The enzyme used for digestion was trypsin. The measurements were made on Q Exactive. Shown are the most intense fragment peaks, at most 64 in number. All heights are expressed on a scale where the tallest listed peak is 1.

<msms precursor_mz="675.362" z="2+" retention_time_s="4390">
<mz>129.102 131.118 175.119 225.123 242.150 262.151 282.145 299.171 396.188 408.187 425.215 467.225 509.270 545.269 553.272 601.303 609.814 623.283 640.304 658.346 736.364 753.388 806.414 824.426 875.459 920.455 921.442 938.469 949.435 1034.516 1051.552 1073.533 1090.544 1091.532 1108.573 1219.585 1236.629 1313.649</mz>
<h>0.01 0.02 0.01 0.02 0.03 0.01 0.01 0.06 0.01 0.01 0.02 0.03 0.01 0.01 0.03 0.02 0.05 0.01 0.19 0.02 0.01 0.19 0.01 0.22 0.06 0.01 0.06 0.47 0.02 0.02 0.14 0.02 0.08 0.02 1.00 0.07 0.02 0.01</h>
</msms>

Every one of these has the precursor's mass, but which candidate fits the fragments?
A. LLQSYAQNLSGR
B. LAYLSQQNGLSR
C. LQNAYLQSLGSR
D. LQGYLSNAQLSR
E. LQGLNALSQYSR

The answer is E. The number of matched b and y ions is 2 for A, 3 for B, 5 for C, 7 for D and 13 for E.

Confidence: near certain, 99%
Ion assignments:
- 175.12: y1
- 262.15: y2
- 425.22: y3
- 553.27: y4
- 640.30: y5
- 753.39: y6
- 824.43: y7
- 938.47: y8
- 1051.55: y9
- 1108.57: y10
- 1236.63: y11
- 242.15: b2
- 299.17: b3
- 408.19: y3-NH3
- 623.28: y5-NH3
- 736.36: y6-NH3
- 806.41: y7-H2O
- 920.46: y8-H2O
- 921.44: y8-NH3
- 609.81: y11-H2O 2+
- 225.12: b2-NH3
- 282.15: b3-NH3
- 509.27: b5-NH3